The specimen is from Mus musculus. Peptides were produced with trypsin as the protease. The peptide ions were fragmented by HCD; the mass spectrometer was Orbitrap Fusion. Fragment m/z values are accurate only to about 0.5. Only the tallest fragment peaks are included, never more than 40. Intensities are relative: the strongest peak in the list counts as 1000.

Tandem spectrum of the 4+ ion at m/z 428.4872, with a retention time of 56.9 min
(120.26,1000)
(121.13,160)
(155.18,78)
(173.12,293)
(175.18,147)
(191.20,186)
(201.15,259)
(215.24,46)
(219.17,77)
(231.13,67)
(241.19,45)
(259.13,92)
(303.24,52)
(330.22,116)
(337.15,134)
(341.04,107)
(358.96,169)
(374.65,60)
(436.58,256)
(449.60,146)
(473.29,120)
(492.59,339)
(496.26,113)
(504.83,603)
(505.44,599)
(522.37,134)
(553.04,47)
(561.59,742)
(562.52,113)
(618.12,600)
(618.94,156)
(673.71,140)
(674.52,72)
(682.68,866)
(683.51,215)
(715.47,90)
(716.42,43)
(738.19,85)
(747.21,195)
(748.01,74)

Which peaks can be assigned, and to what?
175.18 [y1 +R], 303.24 [y2 +Q], 473.29 [y4 +AV], 715.47 [y6 +LE], 436.58 [y7^2 +R], 504.83 [y8^2 +H], 337.15 [y8^3], 561.59 [y9^2 +I], 374.65 [y9^3], 618.12 [y10^2 +L], 682.68 [y11^2 +E], 747.21 [y12^2 +E], 219.17 [b2 +FA], 201.15 [b2-H2O], 330.22 [b3-H2O], 191.20 [a2], 120.26 [immonium F], 716.42 [y6 iso1]

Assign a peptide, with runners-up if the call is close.
FAEELIHRLEAVQR
Certainty: almost certain

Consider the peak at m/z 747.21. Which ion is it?
Identity of m/z 747.21: y12^2 - the last 12 residues (EELIHRLEAVQR), charge 2+.

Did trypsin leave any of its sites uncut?
1, C-terminal to R8.

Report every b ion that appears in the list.
b2.

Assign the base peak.
Ion: immonium F. m/z: 120.26. Corresponds to the immonium ion of phenylalanine.